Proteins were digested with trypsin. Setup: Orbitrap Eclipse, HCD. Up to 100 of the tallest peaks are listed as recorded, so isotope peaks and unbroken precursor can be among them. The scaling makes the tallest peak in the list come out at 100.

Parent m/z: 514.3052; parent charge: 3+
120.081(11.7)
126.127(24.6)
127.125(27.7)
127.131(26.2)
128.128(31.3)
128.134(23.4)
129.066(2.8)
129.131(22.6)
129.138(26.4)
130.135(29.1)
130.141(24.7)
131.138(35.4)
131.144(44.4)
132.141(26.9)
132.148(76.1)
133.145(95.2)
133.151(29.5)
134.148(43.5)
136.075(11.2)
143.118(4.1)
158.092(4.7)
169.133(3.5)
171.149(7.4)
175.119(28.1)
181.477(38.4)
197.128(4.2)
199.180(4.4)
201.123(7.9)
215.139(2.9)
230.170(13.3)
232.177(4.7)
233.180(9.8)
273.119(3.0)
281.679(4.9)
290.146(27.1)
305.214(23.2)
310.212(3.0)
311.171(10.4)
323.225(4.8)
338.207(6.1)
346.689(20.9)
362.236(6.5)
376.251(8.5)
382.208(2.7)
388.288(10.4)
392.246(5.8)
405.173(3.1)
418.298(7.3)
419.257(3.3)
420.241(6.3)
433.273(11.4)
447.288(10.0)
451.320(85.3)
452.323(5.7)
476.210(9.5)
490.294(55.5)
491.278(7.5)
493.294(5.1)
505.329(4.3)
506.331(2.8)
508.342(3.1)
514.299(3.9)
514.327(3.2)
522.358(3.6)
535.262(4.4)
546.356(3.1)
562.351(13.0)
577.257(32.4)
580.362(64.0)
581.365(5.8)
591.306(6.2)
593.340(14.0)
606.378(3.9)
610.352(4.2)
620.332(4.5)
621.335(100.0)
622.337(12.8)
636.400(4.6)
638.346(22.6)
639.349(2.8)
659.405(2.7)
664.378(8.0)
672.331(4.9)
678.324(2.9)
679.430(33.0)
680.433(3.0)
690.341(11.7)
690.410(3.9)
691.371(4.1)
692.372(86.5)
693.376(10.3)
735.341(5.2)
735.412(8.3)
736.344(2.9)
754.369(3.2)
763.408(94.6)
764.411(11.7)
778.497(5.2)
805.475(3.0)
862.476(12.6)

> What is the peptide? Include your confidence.
(tmtpro)-GAGMAAVVEK(tmtpro)
Match confidence: near certain

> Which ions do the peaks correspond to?
126.127 [reporter], 127.125 [reporter], 127.131 [reporter], 128.128 [reporter], 128.134 [reporter], 129.066 [internal AG], 129.131 [reporter], 129.138 [reporter], 130.135 [reporter], 130.141 [reporter], 131.138 [reporter], 131.144 [reporter], 132.141 [reporter], 132.148 [reporter], 133.145 [reporter], 133.151 [reporter], 134.148 [reporter], 281.679 [y2-H2O^2], 305.214 [intact tag], 362.236 [b1], 433.273 [b2], 451.320 [y1], 452.323 [y1 iso1], 490.294 [b3], 562.351 [y2-H2O], 580.362 [y2], 581.365 [y2 iso1], 593.340 [a4], 621.335 [b4], 622.337 [b4 iso1], 664.378 [a5], 679.430 [y3], 680.433 [y3 iso1], 692.372 [b5], 693.376 [b5 iso1], 735.412 [a6], 763.408 [b6], 764.411 [b6 iso1], 778.497 [y4], 862.476 [b7]

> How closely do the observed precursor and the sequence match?
Calc. m/z 514.3053, error -0.1 ppm.

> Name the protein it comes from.
Hexokinase-1 (Hk1, P17710, Mus musculus), residues 891 to 900.

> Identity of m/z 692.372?
m/z 692.372 is assigned as b5, that is, the first 5 residues (GAGMA), charge 1+.

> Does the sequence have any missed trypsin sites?
No missed sites.